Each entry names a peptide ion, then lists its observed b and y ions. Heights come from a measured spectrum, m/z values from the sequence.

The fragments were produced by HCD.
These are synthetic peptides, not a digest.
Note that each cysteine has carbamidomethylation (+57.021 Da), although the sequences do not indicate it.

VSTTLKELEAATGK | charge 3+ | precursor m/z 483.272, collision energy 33
(147.113,30.00) "y1", (187.108,62.01) "b2",
(204.134,73.00) "y2", (224.132,2.00) "y5++",
(305.182,77.00) "y3", (376.219,38.99) "y4",
(447.256,62.01) "y5", (473.764,41.99) "y9++",
(501.279,1.00) "b9++", (502.287,2.00) "b5",
(530.306,27.00) "y10++", (572.316,7.00) "b11++",
(576.299,36.01) "y6", (580.830,37.99) "y11++",
(631.354,62.99) "y12++", (651.351,2.00) "b13++",
(674.870,100.00) "y13++", (689.383,33.01) "y7",
(759.425,6.00) "b7", (818.425,58.01) "y8",
(872.509,2.00) "b8", (946.520,36.01) "y9",
(1059.604,12.00) "y10", (1160.652,4.00) "y11"

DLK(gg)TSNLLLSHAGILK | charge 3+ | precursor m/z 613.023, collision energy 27
(147.113,14.00) "y1", (229.118,12.00) "b2",
(260.197,8.00) "y2", (319.703,4.00) "y6++",
(363.219,4.00) "y7++", (419.761,5.00) "y8++",
(430.302,3.00) "y4", (443.735,3.00) "b7++",
(471.256,39.99) "b3", (476.303,6.00) "y9++",
(500.277,4.00) "b8++", (501.340,6.00) "y5",
(532.845,3.00) "y10++", (572.304,6.00) "b4",
(633.382,20.00) "y12++", (638.398,13.00) "y6",
(659.336,4.00) "b5", (683.906,100.00) "y13++",
(725.430,34.01) "y7", (732.894,3.00) "b13++",
(773.379,4.00) "b6", (789.436,5.00) "b14++",
(804.975,68.02) "y14++", (838.515,40.99) "y8",
(845.978,5.00) "b15++", (886.463,15.00) "b7",
(951.599,16.00) "y9", (999.547,8.00) "b8"

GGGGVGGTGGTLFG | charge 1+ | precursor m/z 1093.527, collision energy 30
(223.108,45.70) "y2", (229.093,62.84) "b4",
(328.162,100.00) "b5", (336.192,25.71) "y3",
(385.183,68.55) "b6", (442.204,20.00) "b7",
(543.252,74.27) "b8", (600.274,25.71) "b9",
(652.330,25.71) "y7", (657.295,39.99) "b10",
(758.343,54.30) "b11", (766.373,65.72) "y9",
(871.427,65.72) "b12", (1018.495,37.13) "b13"

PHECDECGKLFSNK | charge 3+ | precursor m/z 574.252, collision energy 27
(147.113,15.52) "y1", (235.119,65.49) "b2",
(261.156,10.34) "y2", (320.113,3.45) "b5++",
(348.188,12.07) "y3", (364.162,8.62) "b3",
(368.721,3.45) "y6++", (384.634,5.17) "b6++",
(397.232,5.17) "y7++", (477.247,18.96) "y8++",
(495.256,18.96) "y4", (541.769,31.04) "y9++",
(557.208,8.62) "b9++", (599.282,5.17) "y10++",
(608.340,27.59) "y5", (613.750,13.79) "b10++",
(639.219,25.86) "b5", (679.297,31.04) "y11++",
(687.284,10.34) "b11++", (730.800,8.62) "b12++",
(743.819,100.00) "y12++", (768.262,15.52) "b6",
(787.822,13.79) "b13++", (793.457,15.52) "y7",
(812.348,44.82) "y13++", (928.292,6.90) "b7",
(953.487,6.90) "y8", (985.314,8.62) "b8",
(1113.409,3.45) "b9", (1197.557,1.72) "y10"

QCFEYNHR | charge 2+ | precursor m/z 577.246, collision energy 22
(175.119,11.00) "y1", (289.096,58.01) "b2",
(312.178,9.00) "y2", (426.221,28.00) "y3",
(433.201,21.00) "y6++", (436.165,6.00) "b3",
(513.217,18.99) "y7++", (565.208,7.00) "b4",
(589.284,50.00) "y4", (718.327,37.01) "y5",
(865.395,100.00) "y6", (1025.426,7.00) "y7"

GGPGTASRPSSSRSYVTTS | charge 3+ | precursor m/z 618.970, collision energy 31
(115.050,1.12) "b2", (212.103,10.11) "b3",
(269.124,16.85) "b4", (370.172,7.86) "b5",
(441.209,2.25) "b6", (664.334,56.17) "y12++",
(707.850,67.42) "y13++", (743.368,82.01) "y14++",
(793.892,73.01) "y15++", (813.410,23.59) "y7",
(822.403,100.00) "y16++", (870.929,8.99) "y17++"

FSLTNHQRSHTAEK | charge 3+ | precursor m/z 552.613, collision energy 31
(147.113,11.00) "y1", (235.108,18.99) "b2",
(276.155,5.00) "y2", (347.193,4.00) "y3",
(414.720,1.00) "y7++", (448.240,5.00) "y4",
(449.239,2.00) "b4", (478.749,5.00) "y8++",
(547.279,20.00) "y9++", (585.299,1.00) "y5",
(604.300,16.00) "y10++", (604.800,10.00) "b10++",
(654.824,58.01) "y11++", (655.323,35.01) "b11++",
(672.331,3.00) "y6", (690.842,7.00) "b12++",
(700.341,2.00) "b6", (711.366,79.00) "y12++",
(754.882,100.00) "y13++", (828.432,2.00) "y7",
(956.491,1.00) "y8"

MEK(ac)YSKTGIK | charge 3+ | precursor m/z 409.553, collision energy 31
(147.113,68.99) "y1", (209.637,1.00) "y4++",
(260.197,10.00) "y2", (261.090,12.00) "b2",
(273.684,1.00) "y5++", (317.218,26.00) "y3",
(398.732,14.00) "y7++", (418.266,58.98) "y4",
(431.196,26.00) "b3", (483.785,56.01) "y8++",
(546.361,21.00) "y5", (548.306,23.00) "y9++",
(594.259,3.00) "b4", (633.393,75.98) "y6",
(681.291,1.00) "b5", (796.456,100.00) "y7",
(966.562,3.00) "y8", (967.455,3.00) "b8"

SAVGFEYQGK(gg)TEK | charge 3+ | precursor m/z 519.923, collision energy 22
(147.113,2.00) "y1", (159.076,29.00) "b2",
(258.145,8.00) "b3", (276.155,1.00) "y2",
(315.166,2.00) "b4", (338.685,1.00) "y5++",
(377.203,4.00) "y3", (402.714,2.00) "y6++",
(462.235,2.00) "b5", (484.246,5.00) "y7++",
(548.767,6.00) "y8++", (591.277,4.00) "b6",
(619.341,2.00) "y4", (622.301,14.00) "y9++",
(641.807,4.00) "b11++", (650.812,75.98) "y10++",
(676.362,18.99) "y5", (700.346,100.00) "y11++",
(735.865,5.00) "y12++", (754.341,1.00) "b7",
(804.421,8.00) "y6", (967.484,8.00) "y7",
(1096.527,3.00) "y8"

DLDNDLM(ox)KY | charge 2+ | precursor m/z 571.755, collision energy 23
(182.081,15.00) "y1", (229.118,39.99) "b2",
(310.176,24.00) "y2", (344.145,13.00) "b3",
(457.212,13.00) "y3", (457.700,6.00) "y7++",
(458.188,6.00) "b4", (481.218,7.00) "b8++",
(514.242,6.00) "y8++", (570.296,10.00) "y4",
(573.215,8.00) "b5", (685.323,13.00) "y5",
(686.299,7.00) "b6", (799.365,26.00) "y6",
(833.335,13.00) "b7", (914.392,100.00) "y7",
(961.430,11.00) "b8"

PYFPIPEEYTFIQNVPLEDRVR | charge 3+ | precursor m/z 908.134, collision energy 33
(175.119,10.00) "y1", (215.648,2.00) "y3++",
(261.123,100.00) "b2", (273.161,1.00) "y4++",
(274.187,2.00) "y2", (408.192,26.00) "b3",
(430.288,15.00) "y3", (442.751,2.00) "y7++",
(505.245,11.00) "b4", (545.315,5.00) "y4",
(613.336,2.00) "y10++", (618.329,4.00) "b5",
(669.878,1.00) "y11++", (743.412,3.00) "y12++",
(793.936,5.00) "y13++", (875.468,10.00) "y14++",
(884.495,7.00) "y7", (939.989,13.00) "y15++",
(983.563,2.00) "y8", (1004.510,7.00) "y16++",
(1053.037,93.02) "y17++", (1097.606,1.00) "y9",
(1109.579,11.00) "y18++", (1158.105,81.98) "y19++",
(1225.665,2.00) "y10", (1231.639,23.00) "y20++",
(1313.171,5.00) "y21++"

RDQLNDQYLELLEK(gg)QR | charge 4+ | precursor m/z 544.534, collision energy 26
(175.119,10.00) "y1", (200.601,4.00) "b3++",
(257.143,6.00) "b4++", (272.135,9.00) "b2",
(303.178,18.99) "y2", (314.164,8.00) "b5++",
(337.683,6.00) "y4++", (371.678,29.00) "b6++",
(394.225,13.00) "y5++", (400.194,100.00) "b3",
(435.707,5.00) "b7++", (435.910,8.00) "y9+++",
(450.767,16.00) "y6++", (513.278,62.01) "b4",
(515.288,28.00) "y7++", (516.939,7.00) "y11+++",
(517.239,12.00) "b8++", (545.315,71.00) "y3",
(571.830,50.98) "y8++", (627.321,30.00) "b5",
(638.302,4.00) "b10++", (653.362,52.98) "y9++",
(674.358,62.99) "y4", (717.391,13.00) "y10++",
(742.348,27.00) "b6", (774.904,16.00) "y11++",
(787.442,40.99) "y5", (831.926,14.00) "y12++",
(870.406,26.00) "b7", (900.526,28.00) "y6",
(1029.569,26.00) "y7", (1033.470,6.00) "b8",
(1142.653,6.00) "y8"